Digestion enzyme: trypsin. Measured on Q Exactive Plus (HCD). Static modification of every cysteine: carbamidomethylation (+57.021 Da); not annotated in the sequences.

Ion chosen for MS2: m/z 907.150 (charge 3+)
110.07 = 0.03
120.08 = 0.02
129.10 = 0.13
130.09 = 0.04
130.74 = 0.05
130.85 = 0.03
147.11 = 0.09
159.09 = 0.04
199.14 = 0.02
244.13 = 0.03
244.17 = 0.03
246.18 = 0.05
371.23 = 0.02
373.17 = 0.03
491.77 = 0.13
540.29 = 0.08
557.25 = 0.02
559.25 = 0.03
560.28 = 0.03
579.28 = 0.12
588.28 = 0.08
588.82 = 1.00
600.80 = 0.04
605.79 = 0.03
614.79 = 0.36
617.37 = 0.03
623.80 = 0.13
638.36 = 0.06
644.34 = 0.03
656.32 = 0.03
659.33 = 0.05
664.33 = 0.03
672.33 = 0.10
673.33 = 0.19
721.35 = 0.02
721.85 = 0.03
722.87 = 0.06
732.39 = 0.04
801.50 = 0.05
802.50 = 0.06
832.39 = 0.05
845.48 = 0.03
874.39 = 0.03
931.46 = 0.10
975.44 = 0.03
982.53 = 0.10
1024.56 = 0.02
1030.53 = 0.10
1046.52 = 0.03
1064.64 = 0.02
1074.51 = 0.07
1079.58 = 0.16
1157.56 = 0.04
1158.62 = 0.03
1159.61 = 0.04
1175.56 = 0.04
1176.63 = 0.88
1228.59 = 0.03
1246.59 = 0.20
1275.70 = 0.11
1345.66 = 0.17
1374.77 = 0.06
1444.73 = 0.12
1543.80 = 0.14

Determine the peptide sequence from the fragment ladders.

Precursor m/z = 907.150, charge = 3+, neutral mass = 2718.428 Da.

y series | from C-terminus | start H2O + H+ (19.018):
y1 147.11: +128.09 = K
y2 246.18: +99.07 = V
y(n) 617.37: +371.19 = residues not identified by this step
y(n) 732.39: +115.02 = D
y(n) 845.48: +113.09 = L/I
y(n) 982.53: +137.05 = H
y(n) 1079.58: +97.05 = P
y(n) 1176.63: +97.05 = P
y(n) 1275.70: +99.07 = V
y(n) 1374.77: +99.07 = V
Last y ion to whole peptide (MH+): 1344.67 = residues not identified by this step

b series, reading in from the N-terminus, initial value a proton (1.007):
b2 244.13: +243.12 = perhaps D + K, or R + S (order unknown)
b3 373.17: +129.04 = E
b4 559.25: +186.08 = W
b5 672.33: +113.08 = L/I
b7 874.39: +202.06 = perhaps A + M, or D + S (order unknown)
b8 975.44: +101.05 = T
b9 1074.51: +99.07 = V
b10 1175.56: +101.05 = T
b11 1246.59: +71.03 = A
b12 1345.66: +99.07 = V
b13 1444.73: +99.07 = V
b14 1543.80: +99.07 = V

Putting the steps together: [243.12]EWL[202.06]TVTAVVVPPHLD[371.19]VK. This is not a full sequence. L = Leu or Ile.

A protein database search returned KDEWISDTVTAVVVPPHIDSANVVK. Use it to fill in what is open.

KD accounts for the 243.12 gap (calc. 243.122).
SD accounts for the 202.06 gap (calc. 202.059).
SANV accounts for the 371.19 gap (calc. 371.180).
Total: 2718.423 Da calculated, 2718.428 Da from the precursor.

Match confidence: 99%
Matched peaks:
ion	m/z
y11++	588.82
y11	1176.63
b11-H2O++	614.79
b11	1246.59
b12++	673.33
b12	1345.66
y10	1079.58
b14	1543.80
y9++	491.77
y1-H2O	129.10
b11++	623.80
b10-H2O++	579.28
b13	1444.73
y12	1275.70
y9	982.53
b5	672.33
y1	147.11
y10++	540.29
b10++	588.28
b9	1074.51
b13++	722.87
y12++	638.36
y13	1374.77
y2	246.18
immonium W	159.09
y7	732.39
y1-NH3	130.09
y11-NH3	1159.61
b10	1175.56
b4	559.25
internal-PPHID	560.28
y11-H2O	1158.62
y6	617.37
b12-H2O++	664.33
b8	975.44
b7	874.39
b11-H2O	1228.59
b2	244.13
b3	373.17
y8	845.48
immonium H	110.07
a5	644.34
internal-VV	199.14
internal-VTAV	371.23